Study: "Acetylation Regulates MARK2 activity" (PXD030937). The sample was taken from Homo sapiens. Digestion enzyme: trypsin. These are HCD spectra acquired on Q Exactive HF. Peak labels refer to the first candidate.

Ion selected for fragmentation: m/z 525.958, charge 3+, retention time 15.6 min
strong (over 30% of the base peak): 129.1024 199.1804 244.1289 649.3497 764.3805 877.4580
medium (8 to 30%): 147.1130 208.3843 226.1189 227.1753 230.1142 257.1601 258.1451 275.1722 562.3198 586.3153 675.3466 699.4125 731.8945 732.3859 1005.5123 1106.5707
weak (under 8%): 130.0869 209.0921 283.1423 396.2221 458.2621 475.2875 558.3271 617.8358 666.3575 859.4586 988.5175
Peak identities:
| m/z | ion |
|---|---|
| 147.1130 | y1 +K |
| 275.1722 | y2 +Q |
| 475.2875 | y4 +SL |
| 562.3198 | y5 +S |
| 649.3497 | y6 +S |
| 764.3805 | y7 +N(deam) |
| 877.4580 | y8 +L |
| 1005.5123 | y9 +Q |
| 1106.5707 | y10 +T |
| 617.8358 | y11++ +K |
| 675.3466 | y12++ +D |
| 731.8945 | y13++ +I |
| 227.1753 | b2 +II |
| 699.4125 | b6 |
| 129.1024 | y1-H2O |
| 130.0869 | y1-NH3 |
| 257.1601 | y2-H2O |
| 258.1451 | y2-NH3 |
| 458.2621 | y4-NH3 |
| 859.4586 | y8-H2O |
| 199.1804 | a2 |
| 230.1142 | internal TQ |
| 244.1289 | internal DK |
Interpretation: IIDKTQLN(deam)SSSLQK, very high
PTMs: deamidation on N8; Monoisotopic mass: 1574.8516 Da; Share of listed intensity explained: 83%; Bonds covered: 12 of 13; From protein: Serine/threonine-protein kinase MARK2 (MARK2, Q7KZI7); Measured neutral mass: 1574.852 Da